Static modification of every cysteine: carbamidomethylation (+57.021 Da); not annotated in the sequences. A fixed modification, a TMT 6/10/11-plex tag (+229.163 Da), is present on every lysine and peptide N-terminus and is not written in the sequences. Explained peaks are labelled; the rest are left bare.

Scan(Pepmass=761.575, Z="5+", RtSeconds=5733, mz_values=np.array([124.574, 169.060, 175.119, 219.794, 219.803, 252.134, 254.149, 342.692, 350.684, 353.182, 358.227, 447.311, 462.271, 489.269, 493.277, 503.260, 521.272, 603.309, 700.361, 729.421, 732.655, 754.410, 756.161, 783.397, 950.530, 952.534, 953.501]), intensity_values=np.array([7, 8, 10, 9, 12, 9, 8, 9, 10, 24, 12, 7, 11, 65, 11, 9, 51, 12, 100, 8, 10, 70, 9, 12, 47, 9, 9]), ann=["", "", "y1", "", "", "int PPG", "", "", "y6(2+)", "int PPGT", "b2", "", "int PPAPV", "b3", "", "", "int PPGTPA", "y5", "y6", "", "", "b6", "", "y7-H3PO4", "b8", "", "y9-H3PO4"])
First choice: GAMPPAPVPPGTPAPPGPATM(+15.99)MPDGTLGLT(+79.97)PPTTER via the M+1 peak, 90%
Modified residues: oxidation on M21 and phosphorylation on T30 | Calculated monoisotopic mass: 3801.8384 Da | Protein's organism: Mus musculus | Residues whose order the peaks leave open: G1-A2, P4-A6, P7-V8, P9-T30, P32-E35

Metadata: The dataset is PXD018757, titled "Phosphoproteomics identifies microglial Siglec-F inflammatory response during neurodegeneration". The sample material stems from Mus musculus. Experimental condition: method: TMT labelled, phosphopeptide enrichment, LC-MS/MS. Protease used: trypsin. Ion dissociation was performed by HCD.